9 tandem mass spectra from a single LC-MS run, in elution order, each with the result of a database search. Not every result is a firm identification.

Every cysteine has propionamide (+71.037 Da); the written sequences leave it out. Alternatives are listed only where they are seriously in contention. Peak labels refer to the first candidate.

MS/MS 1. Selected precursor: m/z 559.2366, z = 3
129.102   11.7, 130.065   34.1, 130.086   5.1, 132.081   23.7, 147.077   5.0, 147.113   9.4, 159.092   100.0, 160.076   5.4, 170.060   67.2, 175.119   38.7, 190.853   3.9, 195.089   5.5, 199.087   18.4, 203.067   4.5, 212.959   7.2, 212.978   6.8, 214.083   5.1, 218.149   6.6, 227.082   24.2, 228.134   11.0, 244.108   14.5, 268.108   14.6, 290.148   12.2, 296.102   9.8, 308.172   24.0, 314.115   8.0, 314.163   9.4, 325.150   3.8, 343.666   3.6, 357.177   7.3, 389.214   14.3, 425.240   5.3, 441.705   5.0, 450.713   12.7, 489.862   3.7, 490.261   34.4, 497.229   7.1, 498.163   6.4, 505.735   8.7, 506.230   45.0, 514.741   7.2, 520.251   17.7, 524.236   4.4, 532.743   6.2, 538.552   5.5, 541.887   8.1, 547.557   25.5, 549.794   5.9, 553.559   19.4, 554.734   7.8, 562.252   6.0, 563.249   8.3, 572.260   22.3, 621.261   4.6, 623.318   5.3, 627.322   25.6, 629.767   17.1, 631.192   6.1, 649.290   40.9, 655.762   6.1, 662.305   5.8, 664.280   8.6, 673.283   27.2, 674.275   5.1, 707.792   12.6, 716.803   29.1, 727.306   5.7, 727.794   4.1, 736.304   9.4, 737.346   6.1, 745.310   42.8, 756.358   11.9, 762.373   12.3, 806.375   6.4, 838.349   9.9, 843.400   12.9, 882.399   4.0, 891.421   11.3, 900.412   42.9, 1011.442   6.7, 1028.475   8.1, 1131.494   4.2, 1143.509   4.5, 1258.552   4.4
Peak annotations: 175.119 y1+; 290.148 y2+; 389.214 y3+; 490.261 y4+; 627.322 y5+; 314.163 y5++; 756.358 y6+; 843.400 y7+; 900.412 y8+; 450.713 y8++; 1028.475 y9+; 514.741 y9++; 1143.509 y10+; 572.260 y10++; 629.767 y11++; 673.283 y12++; 716.803 y13++; 745.310 y14++; 244.108 b2+; 882.399 y8-H2O+; 441.705 y8-H2O++; 1011.442 y9-NH3+; 505.735 y9-H2O++; 506.230 y9-NH3++; 563.249 y10-H2O++; 621.261 y11-NH3++; 664.280 y12-H2O++; 707.792 y13-H2O++; 736.304 y14-H2O++; 553.559 prec-NH3+++; 838.349 prec++; 203.067 internal-SD; 159.092 imm(W)
Proposed peptides:
1. WGSSDDQGSEHTVDR (0.99)
Modified residues: none | Calculated monoisotopic mass: 1674.6870 Da | Bonds covered: 14 of 14 | From protein: Carbonic anhydrase 2 (CA2, P00921) | Organism: Bos taurus

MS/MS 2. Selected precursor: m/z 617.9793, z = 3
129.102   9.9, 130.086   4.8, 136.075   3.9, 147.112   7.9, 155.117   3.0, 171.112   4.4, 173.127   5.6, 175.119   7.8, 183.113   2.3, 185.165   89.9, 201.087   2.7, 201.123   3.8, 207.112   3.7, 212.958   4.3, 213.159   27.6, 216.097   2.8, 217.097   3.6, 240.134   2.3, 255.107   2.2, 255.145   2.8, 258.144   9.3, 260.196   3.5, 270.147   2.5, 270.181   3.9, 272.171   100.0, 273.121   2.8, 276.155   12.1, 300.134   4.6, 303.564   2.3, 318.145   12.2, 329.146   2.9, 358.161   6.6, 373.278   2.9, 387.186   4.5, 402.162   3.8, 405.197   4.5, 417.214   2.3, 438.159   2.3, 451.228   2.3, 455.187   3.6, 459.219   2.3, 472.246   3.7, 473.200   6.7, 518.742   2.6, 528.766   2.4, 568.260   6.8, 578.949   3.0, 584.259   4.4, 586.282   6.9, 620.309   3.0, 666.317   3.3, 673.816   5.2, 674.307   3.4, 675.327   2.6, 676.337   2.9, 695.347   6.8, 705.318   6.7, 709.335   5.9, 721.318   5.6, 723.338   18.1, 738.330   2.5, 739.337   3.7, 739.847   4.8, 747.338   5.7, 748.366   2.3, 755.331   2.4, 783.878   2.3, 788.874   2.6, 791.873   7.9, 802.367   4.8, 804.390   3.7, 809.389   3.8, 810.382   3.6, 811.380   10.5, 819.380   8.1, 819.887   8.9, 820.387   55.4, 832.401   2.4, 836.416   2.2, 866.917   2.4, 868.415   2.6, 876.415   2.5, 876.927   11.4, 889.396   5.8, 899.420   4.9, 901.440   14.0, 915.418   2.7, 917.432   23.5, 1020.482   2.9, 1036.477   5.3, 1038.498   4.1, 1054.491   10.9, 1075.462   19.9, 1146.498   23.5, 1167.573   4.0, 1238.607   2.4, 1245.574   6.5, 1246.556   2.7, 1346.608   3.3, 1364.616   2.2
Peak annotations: 147.112 y1+; 276.155 y2+; 405.197 y3+; 568.260 y4+; 705.318 y5+; 804.390 y6+; 917.432 y7+; 459.219 y7++; 1054.491 y8+; 1167.573 y9+; 1238.607 y10+; 748.366 y12++; 791.873 y13++; 820.387 y14++; 876.927 y15++; 213.159 b2+; 270.181 b3+; 129.102 y1-H2O+; 130.086 y1-NH3+; 258.144 y2-H2O+; 387.186 y3-H2O+; 899.420 y7-H2O+; 1036.477 y8-H2O+; 518.742 y8-H2O++; 675.327 y11-H2O++; 739.847 y12-NH3++; 811.380 y14-H2O++; 868.415 y15-NH3++; 185.165 a2+; 171.112 internal-LG; 201.087 internal-EA; 216.097 internal-SQ; 255.107 internal-GSQ-H2O; 273.121 internal-GSQ; 329.146 internal-QEA; 402.162 internal-GSQE; 451.228 internal-EALH; 136.075 imm(Y)
Proposed peptides:
1. VLGSQEALHP(+15.99)VHYEEK (0.65)
2. VLGSQEALH(+15.99)PVHYEEK (0.10)
Positional isomers that this scan does not fully resolve.

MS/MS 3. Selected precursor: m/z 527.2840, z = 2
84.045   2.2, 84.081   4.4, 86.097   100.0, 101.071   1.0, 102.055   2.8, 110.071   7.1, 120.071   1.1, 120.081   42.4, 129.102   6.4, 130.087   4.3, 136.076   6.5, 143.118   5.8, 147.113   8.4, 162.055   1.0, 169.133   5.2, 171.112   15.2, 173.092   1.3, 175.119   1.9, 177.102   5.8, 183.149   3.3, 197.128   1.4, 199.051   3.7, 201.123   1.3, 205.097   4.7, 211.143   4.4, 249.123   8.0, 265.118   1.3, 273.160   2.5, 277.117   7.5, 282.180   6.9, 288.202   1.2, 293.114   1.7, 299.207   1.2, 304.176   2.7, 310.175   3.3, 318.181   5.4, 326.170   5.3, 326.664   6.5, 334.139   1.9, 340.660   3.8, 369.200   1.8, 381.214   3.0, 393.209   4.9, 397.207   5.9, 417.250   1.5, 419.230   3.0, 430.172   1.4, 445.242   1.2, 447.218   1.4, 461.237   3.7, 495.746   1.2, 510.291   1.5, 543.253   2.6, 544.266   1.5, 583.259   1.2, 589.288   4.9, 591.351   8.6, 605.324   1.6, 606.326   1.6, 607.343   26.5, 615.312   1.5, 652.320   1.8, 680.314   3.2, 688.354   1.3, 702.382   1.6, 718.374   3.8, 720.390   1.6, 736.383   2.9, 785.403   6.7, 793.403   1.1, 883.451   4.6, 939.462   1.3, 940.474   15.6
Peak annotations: none
Proposed peptides: unknown

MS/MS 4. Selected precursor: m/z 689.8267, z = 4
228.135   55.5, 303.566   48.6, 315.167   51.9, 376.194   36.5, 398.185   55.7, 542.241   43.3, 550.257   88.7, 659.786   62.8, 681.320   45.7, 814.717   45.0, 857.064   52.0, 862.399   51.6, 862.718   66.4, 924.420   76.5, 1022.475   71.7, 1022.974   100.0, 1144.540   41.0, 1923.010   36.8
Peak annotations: 376.194 y4+; 550.257 y6+; 1144.540 y11+; 659.786 y12++; 924.420 y16++; 1022.475 y18++; 862.399 y23+++; 228.135 b3+; 315.167 b4+; 398.185 internal-PYH; 1022.974 y18++ isotope
Proposed peptides:
1. GLGSPYHPVCELICLENTHSSSGGR as its M+1 isotope (0.90)
Modified residues: only the fixed ones | Calculated monoisotopic mass: 2754.2854 Da | Bonds covered: 9 of 24 | From protein: Threonine aldolase 1 (THA1, F1MVX8) | Organism: Bos taurus

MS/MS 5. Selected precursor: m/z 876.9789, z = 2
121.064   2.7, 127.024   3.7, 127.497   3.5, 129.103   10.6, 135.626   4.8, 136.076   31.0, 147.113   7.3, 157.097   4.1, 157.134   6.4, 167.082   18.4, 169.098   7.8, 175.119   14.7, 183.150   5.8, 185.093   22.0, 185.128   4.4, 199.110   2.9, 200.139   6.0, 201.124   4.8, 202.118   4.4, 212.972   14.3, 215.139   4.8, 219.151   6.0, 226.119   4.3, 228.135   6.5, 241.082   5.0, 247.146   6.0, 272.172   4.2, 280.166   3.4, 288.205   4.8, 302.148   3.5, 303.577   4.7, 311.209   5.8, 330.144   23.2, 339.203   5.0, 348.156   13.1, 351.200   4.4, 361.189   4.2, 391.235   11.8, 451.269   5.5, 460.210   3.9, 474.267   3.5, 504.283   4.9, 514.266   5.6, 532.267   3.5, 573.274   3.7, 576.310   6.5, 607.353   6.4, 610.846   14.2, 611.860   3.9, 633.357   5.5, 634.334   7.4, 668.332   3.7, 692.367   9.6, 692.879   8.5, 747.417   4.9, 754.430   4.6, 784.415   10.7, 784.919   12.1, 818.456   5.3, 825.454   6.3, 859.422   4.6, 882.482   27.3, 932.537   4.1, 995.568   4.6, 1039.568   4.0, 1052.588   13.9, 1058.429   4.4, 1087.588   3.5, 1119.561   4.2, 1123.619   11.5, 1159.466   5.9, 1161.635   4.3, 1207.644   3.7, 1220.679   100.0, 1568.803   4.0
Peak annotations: 175.119 y1+; 288.205 y2+; 451.269 y3+; 607.353 y5+; 754.430 y6+; 825.454 y7+; 882.482 y8+; 995.568 y9+; 1052.588 y10+; 1123.619 y11+; 1220.679 y12+; 610.846 y12++; 692.367 y13++; 784.415 y15++; 185.128 b2+; 532.267 b5+; 351.200 b4-H2O+; 514.266 b5-H2O+; 157.134 a2+; 504.283 a5+; 129.103 internal-GV-CO; 157.097 internal-GV; 167.082 internal-PS-H2O; 169.098 internal-AP; 185.093 internal-PS; 226.119 internal-PAG; 228.135 internal-GLG; 330.144 internal-PSY-H2O; 339.203 internal-PAGL; 348.156 internal-PSY; 136.076 imm(Y); 784.919 y15++ isotope
Proposed peptides:
1. LAPSYPAGLGAFGVYLR as its M+1 isotope (0.99)
Modified residues: none | Calculated monoisotopic mass: 1750.9406 Da | Bonds covered: 13 of 16 | From protein: RNA-directed DNA polymerase (EXOC3L2, A0AAA9RVT1) | Organism: Bos taurus

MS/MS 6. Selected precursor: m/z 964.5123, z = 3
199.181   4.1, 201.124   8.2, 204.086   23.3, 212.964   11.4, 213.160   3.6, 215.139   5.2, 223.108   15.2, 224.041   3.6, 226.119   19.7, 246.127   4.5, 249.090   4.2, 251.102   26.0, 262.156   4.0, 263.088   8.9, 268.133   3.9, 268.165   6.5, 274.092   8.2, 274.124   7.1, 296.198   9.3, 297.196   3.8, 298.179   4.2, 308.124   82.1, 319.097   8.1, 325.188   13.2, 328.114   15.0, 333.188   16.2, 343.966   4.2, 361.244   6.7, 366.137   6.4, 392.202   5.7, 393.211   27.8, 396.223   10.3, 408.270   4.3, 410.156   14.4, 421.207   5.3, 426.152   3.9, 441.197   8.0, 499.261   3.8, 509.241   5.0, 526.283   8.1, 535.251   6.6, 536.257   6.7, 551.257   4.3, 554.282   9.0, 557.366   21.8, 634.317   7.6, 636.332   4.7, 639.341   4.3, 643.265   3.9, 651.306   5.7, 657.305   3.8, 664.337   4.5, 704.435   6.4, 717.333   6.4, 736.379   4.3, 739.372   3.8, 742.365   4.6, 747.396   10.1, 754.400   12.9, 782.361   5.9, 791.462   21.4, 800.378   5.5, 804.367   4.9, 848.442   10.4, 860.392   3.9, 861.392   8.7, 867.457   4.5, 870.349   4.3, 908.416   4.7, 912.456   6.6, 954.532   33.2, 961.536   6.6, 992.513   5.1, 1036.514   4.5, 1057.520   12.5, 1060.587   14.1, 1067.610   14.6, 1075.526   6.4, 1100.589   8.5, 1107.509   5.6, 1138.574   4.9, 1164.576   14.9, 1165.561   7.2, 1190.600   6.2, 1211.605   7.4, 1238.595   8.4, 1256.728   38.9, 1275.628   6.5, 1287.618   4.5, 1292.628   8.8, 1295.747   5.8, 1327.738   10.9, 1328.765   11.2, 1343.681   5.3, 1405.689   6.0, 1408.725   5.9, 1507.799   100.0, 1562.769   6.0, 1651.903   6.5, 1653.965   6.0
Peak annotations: 333.188 y3+; 535.251 y5+; 634.317 y6+; 747.396 y7+; 848.442 y8+; 961.536 y9+; 1060.587 y10+; 1256.728 y12+; 1327.738 y13+; 274.124 b2+; 912.456 b8+; 1075.526 b9+; 1238.595 b10+; 1562.769 b13+; 782.361 b7-NH3+; 1057.520 b9-H2O+; 246.127 a2+; 536.257 y5+ isotope
Proposed peptides:
1. VCPSNNIIYYPQVAPVVITLVSDGTR as its M+2 isotope (0.99)
Modified residues: only the fixed ones | Calculated monoisotopic mass: 2888.5106 Da | Bonds covered: 13 of 25 | From protein: NAD(+) diphosphatase (NUDT13, Q1RMI9) | Organism: Bos taurus

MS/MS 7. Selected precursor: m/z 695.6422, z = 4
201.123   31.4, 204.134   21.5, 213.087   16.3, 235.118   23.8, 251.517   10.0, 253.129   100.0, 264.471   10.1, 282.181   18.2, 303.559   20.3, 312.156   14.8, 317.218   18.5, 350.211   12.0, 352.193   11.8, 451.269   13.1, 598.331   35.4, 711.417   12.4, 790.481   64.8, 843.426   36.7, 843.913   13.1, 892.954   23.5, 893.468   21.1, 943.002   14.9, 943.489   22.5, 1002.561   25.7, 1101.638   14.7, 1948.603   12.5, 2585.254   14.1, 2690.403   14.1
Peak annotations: 253.129 y2+; 352.193 y3+; 451.269 y4+; 598.331 y5+; 711.417 y6+; 790.481 b8+; 1002.561 b10+; 1101.638 b11+; 235.118 y2-H2O+; 213.087 internal-PD; 312.156 internal-VPD
Proposed peptides:
1. LPPNVVAVPDVVQAAADADILIFVVPH (0.90)
Modified residues: none | Calculated monoisotopic mass: 2778.5320 Da | Bonds covered: 8 of 26 | From protein: Glycerol-3-phosphate dehydrogenase [NAD(+)], cytoplasmic (GPD1, Q5EA88) | Organism: Bos taurus

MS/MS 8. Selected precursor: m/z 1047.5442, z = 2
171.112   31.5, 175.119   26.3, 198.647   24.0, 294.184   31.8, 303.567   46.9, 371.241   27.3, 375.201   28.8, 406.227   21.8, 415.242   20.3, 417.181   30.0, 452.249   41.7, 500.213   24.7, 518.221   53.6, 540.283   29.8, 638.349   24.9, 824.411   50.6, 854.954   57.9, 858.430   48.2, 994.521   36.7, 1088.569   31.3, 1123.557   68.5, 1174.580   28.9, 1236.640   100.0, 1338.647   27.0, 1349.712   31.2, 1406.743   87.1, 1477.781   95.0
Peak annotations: 452.249 y4+; 638.349 y6+; 824.411 y8+; 994.521 y10+; 1123.557 y11+; 1236.640 y12+; 1349.712 y13+; 1406.743 y14+; 1477.781 y15+; 518.221 b5+; 858.430 b9+; 500.213 b5-H2O+; 171.112 a2+
Proposed peptides:
1. TPGFDVAGIIEAVGESVSAFK (0.99)
Modified residues: none | Calculated monoisotopic mass: 2093.0681 Da | Bonds covered: 10 of 20 | From protein: Zeta-crystallin (CRYZ, O97764) | Organism: Bos taurus

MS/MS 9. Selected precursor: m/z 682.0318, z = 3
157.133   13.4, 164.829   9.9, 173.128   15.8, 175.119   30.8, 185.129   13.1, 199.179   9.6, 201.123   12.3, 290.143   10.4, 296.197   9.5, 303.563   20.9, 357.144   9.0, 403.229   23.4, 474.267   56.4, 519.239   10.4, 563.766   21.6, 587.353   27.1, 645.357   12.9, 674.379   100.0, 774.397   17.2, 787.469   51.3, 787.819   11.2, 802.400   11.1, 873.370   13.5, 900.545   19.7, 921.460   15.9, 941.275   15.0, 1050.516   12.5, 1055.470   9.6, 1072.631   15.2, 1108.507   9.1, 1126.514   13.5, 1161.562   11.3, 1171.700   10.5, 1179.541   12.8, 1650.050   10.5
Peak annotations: 175.119 y1+; 290.143 y2+; 403.229 y3+; 474.267 y4+; 587.353 y5+; 674.379 y6+; 787.469 y7+; 900.545 y8+; 1072.631 y10+; 1171.700 y11+; 357.144 b4+; 873.370 b9+; 1055.470 b11-H2O+; 1126.514 b12-H2O+; 157.133 internal-AL-CO; 173.128 internal-VT-CO; 185.129 internal-AL; 201.123 internal-VT
Proposed peptides:
1. DGPSAGCTIVTALLSLALDR (0.99)
Modified residues: only the fixed ones | Calculated monoisotopic mass: 2043.0670 Da | Bonds covered: 11 of 19 | From protein: Lon protease homolog, mitochondrial (LONP1, Q59HJ6) | Organism: Bos taurus

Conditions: Sample source (organism): Bos taurus. Conditions of this sample: strain: German Holstein; material: kidney cortex and medulla; medium: total mixed ration, 15% crude protein. Protease: trypsin. For these measurements the instrument was Q Exactive HF.